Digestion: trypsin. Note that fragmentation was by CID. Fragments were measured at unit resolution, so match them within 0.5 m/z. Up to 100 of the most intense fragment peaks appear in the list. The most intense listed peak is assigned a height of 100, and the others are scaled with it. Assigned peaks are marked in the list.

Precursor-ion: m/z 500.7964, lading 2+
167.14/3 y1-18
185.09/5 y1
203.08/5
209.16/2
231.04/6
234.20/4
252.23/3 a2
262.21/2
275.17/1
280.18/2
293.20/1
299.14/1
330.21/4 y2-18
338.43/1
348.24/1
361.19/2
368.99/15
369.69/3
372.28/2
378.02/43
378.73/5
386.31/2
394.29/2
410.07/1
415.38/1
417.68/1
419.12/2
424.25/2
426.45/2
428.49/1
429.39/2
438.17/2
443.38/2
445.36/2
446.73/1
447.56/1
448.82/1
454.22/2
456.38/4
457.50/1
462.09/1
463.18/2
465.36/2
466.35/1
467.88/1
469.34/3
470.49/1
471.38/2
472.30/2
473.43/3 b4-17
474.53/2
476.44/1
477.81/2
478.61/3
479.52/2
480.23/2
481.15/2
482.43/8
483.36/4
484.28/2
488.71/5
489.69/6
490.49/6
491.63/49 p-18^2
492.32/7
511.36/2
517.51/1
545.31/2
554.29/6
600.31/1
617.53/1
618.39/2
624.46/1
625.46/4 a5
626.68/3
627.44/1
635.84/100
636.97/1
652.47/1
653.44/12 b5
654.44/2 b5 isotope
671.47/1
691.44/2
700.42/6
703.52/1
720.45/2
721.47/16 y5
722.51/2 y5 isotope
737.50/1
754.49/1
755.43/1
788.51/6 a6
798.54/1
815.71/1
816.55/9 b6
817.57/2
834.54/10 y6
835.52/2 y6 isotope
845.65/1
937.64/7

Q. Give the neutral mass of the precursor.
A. 999.578 Da, calculated as (m/z − 1.00728) × 2.

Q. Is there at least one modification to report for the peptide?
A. Yes, list a heavy SILAC label on R1 and a heavy SILAC label on R7.

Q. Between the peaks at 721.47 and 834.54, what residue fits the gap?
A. The gap comes to 113.07. The residue that fits is leucine or isoleucine (L/I), residue mass 113.08.

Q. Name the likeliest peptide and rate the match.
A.
#1 R(+10.01)LPLYYR(+10.01), probability 0.99